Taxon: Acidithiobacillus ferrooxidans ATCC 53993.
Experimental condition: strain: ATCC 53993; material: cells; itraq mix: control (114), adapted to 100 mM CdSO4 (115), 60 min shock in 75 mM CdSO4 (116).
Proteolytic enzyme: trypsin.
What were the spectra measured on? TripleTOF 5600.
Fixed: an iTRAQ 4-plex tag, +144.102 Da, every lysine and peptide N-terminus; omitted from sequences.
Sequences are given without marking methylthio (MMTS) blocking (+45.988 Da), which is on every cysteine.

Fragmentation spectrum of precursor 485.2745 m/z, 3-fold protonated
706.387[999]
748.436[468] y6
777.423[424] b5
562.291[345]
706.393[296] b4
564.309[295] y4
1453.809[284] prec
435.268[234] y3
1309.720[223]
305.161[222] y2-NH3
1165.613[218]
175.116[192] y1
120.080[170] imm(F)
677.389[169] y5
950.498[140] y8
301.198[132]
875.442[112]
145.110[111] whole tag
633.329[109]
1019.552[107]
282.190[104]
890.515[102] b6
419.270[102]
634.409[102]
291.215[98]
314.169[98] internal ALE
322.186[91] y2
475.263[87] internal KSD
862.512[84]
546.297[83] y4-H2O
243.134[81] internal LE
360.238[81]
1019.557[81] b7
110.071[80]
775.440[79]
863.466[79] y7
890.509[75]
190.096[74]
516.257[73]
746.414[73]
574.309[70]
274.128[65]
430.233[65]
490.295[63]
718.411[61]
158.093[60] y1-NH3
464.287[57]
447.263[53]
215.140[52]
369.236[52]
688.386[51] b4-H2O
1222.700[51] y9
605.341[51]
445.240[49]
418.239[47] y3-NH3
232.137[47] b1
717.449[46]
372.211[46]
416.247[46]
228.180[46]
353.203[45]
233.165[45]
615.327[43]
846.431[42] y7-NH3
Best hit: SKSDALEIFR, 99%
Modified residues: only the fixed ones
Chemical formula: C59[13C]6H108N16[15N]2O19
Calculated monoisotopic mass: 1452.8180 Da
Cleavages seen: 9 of 9
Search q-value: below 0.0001
Protein: Small ribosomal subunit protein uS7 (rpsG, B5ELX5)
Position in protein: 54-63
Neutral mass: 1452.802 Da
Order not shown by the fragments: none